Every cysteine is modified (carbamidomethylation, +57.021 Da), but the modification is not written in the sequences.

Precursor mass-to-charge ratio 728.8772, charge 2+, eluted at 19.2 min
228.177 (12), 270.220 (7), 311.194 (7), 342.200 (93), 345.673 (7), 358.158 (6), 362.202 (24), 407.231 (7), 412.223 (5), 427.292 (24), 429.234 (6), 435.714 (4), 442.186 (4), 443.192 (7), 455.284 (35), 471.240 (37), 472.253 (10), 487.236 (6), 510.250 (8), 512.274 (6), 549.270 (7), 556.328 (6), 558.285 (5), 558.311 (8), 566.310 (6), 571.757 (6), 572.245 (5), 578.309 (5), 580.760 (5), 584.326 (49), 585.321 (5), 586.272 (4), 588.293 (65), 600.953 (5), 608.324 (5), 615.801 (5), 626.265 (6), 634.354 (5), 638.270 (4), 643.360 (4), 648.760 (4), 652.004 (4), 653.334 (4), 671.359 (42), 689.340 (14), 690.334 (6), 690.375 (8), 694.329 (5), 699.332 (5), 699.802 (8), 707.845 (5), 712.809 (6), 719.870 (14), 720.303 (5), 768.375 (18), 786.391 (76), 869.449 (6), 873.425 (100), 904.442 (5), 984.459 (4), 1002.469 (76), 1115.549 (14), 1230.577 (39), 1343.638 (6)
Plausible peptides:
#1 LIDLESPTPESQK (0.99)
PTMs: none
Theoretical neutral mass: 1455.7457 Da
Error: -4.0 ppm
Intensity explained: 76%
Bonds covered: 9 of 12
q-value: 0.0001
Neutral mass: 1455.740 Da
Order not shown by the fragments: P9-E10, S11-K13
Matched peaks:
* 342.200 = b3
* 358.158 = internal DLE
* 362.202 = y3
* 455.284 = b4
* 471.240 = internal IDLE
* 549.270 = y10-H2O^2
* 556.328 = a5
* 558.285 = y10^2
* 566.310 = b5-H2O
* 584.326 = b5
* 588.293 = y5
* 615.801 = y11^2
* 643.360 = a6
* 653.334 = b6-H2O
* 671.359 = b6
* 689.340 = y6
* 719.870 = precursor-H2O^2
* 768.375 = y7-H2O
* 786.391 = y7
* 869.449 = b8
* 873.425 = y8
* 984.459 = y9-H2O
* 1002.469 = y9
* 1115.549 = y10
* 1230.577 = y11
* 1343.638 = y12

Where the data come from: The specimen is from Homo sapiens. The sample: strain: HIEC-6; treatment: anti-Golm1 (GP73) antibody pull-down; extract: immunoprecipitation. The proteins underwent trypsin digestion. Spectra were acquired on Bruker Daltonics timsTOF series.